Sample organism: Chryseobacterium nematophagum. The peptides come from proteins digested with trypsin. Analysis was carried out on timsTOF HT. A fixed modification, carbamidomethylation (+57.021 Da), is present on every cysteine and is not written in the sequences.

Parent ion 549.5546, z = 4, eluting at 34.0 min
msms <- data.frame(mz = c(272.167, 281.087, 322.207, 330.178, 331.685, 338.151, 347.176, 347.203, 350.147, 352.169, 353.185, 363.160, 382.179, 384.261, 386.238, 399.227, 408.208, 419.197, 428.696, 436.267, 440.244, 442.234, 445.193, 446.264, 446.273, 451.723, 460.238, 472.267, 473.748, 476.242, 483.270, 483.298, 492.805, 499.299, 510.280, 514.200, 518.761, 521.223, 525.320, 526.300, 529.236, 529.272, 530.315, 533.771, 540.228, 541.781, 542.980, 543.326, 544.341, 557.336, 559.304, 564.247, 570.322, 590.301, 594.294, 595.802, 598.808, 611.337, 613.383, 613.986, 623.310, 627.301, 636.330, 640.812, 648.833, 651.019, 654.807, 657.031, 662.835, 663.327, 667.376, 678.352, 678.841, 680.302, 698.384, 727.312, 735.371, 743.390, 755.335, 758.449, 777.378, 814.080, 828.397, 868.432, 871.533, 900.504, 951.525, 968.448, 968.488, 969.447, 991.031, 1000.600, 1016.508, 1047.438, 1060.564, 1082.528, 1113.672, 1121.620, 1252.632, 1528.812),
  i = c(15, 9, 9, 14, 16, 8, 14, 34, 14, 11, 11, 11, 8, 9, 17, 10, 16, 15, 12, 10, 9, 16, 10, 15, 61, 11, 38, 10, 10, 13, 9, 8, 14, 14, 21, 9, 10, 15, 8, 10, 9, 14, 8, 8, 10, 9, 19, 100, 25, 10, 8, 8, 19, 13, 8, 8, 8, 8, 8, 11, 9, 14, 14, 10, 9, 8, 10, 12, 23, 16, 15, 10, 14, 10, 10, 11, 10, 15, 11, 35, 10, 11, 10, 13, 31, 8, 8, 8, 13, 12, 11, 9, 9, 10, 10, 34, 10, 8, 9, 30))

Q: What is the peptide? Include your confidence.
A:
#1 NIKDVPHDYIELSKPVTAR	0.99

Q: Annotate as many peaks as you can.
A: 272.167 (y5++); 330.178 (y3-NH3+); 347.203 (y3+); 350.147 (internal-PHD); 436.267 (y8++); 446.273 (y4+); 451.723 (b8-NH3++); 460.238 (b8++); 510.280 (y13+++); 521.223 (internal-DYIE); 525.320 (y5-H2O+); 526.300 (y5-NH3+); 543.326 (y5+); 557.336 (y10++); 570.322 (b5+); 613.986 (y16+++); 662.835 (b11++); 667.376 (b6+); 755.335 (internal-PHDYIE); 758.449 (y7+); 871.533 (y8+); 1082.528 (b9+); 1113.672 (y10+); 1528.812 (y13+)

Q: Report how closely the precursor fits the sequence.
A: That is an error of +6.7 ppm, since the calculated m/z is 549.5509.

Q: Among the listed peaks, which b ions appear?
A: b5, b6, b8, b9 and b11.

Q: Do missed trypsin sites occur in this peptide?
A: The chain stayed uncut after K3, which makes 1.

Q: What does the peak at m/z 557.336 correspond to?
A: The peak at m/z 557.336 comes from y10++, that is, the last 10 residues (IELSKPVTAR), charge 2+.